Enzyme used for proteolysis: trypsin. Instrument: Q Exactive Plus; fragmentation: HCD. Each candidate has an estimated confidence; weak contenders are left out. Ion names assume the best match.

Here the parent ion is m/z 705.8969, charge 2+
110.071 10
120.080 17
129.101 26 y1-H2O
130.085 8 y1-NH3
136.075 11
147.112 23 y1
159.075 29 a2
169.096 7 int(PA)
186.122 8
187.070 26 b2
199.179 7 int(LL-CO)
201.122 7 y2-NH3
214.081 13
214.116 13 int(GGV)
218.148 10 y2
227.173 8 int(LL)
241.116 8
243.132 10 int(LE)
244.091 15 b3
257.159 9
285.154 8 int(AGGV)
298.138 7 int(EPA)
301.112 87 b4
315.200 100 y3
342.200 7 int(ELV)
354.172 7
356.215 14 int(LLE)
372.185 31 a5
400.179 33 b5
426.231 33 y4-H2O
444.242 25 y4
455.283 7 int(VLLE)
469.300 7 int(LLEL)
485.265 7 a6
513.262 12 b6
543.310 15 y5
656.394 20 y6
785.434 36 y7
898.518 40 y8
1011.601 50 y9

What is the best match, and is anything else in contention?
DAGGVLLELVEPAK 99%

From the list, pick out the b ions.
b2, b3, b4, b5 and b6.

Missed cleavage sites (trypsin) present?
None.

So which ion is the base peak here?
m/z 315.200 is identified as y3, representing the last 3 residues (PAK), charge 1+.